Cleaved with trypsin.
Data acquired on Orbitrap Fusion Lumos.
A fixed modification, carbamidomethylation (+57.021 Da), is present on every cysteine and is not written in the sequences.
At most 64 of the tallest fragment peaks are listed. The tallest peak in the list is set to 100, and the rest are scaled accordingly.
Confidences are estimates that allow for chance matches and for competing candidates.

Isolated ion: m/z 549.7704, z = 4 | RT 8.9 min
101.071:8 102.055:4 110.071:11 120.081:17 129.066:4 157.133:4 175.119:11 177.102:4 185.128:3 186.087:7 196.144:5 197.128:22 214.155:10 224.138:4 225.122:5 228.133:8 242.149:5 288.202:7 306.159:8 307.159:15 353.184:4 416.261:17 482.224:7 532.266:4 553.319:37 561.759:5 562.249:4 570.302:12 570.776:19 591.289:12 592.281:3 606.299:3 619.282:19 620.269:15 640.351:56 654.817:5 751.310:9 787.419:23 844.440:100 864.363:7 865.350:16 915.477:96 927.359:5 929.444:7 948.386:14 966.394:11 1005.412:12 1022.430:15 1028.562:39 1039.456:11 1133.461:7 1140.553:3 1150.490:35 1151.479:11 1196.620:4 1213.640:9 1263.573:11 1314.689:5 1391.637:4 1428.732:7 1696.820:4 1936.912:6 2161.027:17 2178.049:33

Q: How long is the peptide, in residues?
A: Number of residues: 19.

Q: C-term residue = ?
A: R, that is, arginine.

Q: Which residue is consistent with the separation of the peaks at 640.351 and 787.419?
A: The observed gap, 147.068, agrees with the residue mass of phenylalanine (F), 147.068.

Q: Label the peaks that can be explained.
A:
- 175.12: y1 +R
- 288.20: y2 +I
- 416.26: y3 +Q
- 553.32: y4 +H
- 640.35: y5 +S
- 787.42: y6 +F
- 844.44: y7 +G
- 915.48: y8 +A
- 1028.56: y9 +L
- 1213.64: y11 +GQ
- 1314.69: y12 +T
- 1428.73: y13 +N
- 1696.82: y15 +HM
- 242.15: b2 +QL
- 570.30: y10-NH3++
- 1196.62: y11-NH3
- 1936.91: y17-H2O
- 224.14: b2-H2O
- 225.12: b2-NH3
- 353.18: b3-H2O
- 482.22: b4-H2O
- 619.28: b5-H2O
- 620.27: b5-NH3
- 751.31: b6-NH3
- 864.36: b7-H2O
- 865.35: b7-NH3
- 966.39: b8-NH3
- 1022.43: b9-H2O
- 1150.49: b10-H2O
- 1151.48: b10-NH3
- 1263.57: b11-H2O
- 1391.64: b13-H2O
- 101.07: a1
- 214.16: a2
- 129.07: internal AG
- 157.13: internal LA-CO
- 185.13: internal LA
- 186.09: internal GQ
- 102.06: immonium E
- 110.07: immonium H
- 120.08: immonium F

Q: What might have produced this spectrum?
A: QLEEHMNTGQLAGFSHQIR
Est. probability: 99%

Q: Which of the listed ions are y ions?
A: y1, y2, y3, y4, y5, y6, y7, y8, y9, y11, y12, y13 and y15.

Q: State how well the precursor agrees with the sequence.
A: Using the theoretical m/z of 549.7708, one obtains an error of -0.8 ppm.

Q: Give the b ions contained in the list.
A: b2.

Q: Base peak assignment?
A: At m/z 844.440 the ion is y7, which denotes the last 7 residues (GFSHQIR), charge 1+.